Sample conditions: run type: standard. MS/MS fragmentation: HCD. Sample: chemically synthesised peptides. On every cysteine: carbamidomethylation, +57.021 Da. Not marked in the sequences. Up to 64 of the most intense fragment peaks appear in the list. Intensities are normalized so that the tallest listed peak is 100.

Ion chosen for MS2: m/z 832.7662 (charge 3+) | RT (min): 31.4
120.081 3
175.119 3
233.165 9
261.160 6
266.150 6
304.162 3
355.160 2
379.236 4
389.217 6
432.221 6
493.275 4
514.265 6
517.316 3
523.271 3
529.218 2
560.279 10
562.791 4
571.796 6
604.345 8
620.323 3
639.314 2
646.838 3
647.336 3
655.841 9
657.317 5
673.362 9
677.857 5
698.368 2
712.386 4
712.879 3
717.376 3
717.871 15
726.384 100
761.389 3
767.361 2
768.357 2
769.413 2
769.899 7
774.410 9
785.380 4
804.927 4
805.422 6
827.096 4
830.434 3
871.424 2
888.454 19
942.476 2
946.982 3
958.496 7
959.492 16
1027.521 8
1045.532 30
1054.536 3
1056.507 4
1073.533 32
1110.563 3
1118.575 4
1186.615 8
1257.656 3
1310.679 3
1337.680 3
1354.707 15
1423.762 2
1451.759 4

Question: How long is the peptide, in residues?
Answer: The peptide is 22 residues long.

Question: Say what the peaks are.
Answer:
175.119 → y1 +R
304.162 → y2 +E
432.221 → y3 +Q
560.279 → y4 +Q
673.362 → y5 +L
774.410 → y6 +T
888.454 → y7 +N
959.492 → y8 +A
1073.533 → y9 +N
1186.615 → y10 +I
1257.656 → y11 +A
1354.707 → y12 +P
677.857 → y12²⁺
1451.759 → y13 +P
726.384 → y13²⁺
769.899 → y14²⁺ +S
946.982 → y17²⁺ +PEQ
1054.536 → y19²⁺ +KS
1118.575 → y20²⁺ +Q
261.160 → b2 +FL
389.217 → b3 +Q
517.316 → b4 +K
604.345 → b5 +S
830.434 → b7 +PE
958.496 → b8 +Q
1045.532 → b9 +S
523.271 → b9²⁺
571.796 → b10²⁺ +P
620.323 → b11²⁺ +P
1310.679 → b12 +A
655.841 → b12²⁺
1423.762 → b13 +I
712.386 → b13²⁺
804.927 → b15²⁺ +NA
871.424 → y7-NH3
1056.507 → y9-NH3
1337.680 → y12-NH3
717.376 → y13-H2O²⁺
717.871 → y13-NH3²⁺
761.389 → y14-NH3²⁺
1027.521 → b9-H2O
514.265 → b9-H2O²⁺
562.791 → b10-H2O²⁺
646.838 → b12-H2O²⁺
233.165 → a2
827.096 → prec-NH3³⁺
266.150 → internal PPA
355.160 → internal PEQ
379.236 → internal PPAI
493.275 → internal PPAIN
120.081 → imm. F
647.336 → b12-H2O²⁺ iso1
805.422 → b15²⁺ iso1

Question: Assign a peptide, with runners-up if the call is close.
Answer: {"FLQKSPEQSPPAINANTLQQER": "near certain"}

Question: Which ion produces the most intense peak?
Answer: m/z 726.384 represents y13²⁺, namely the last 13 residues (PPAINANTLQQER), charge 2+.

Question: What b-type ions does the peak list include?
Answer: b2, b3, b4, b5, b7, b8, b9, b10, b11, b12, b13 and b15.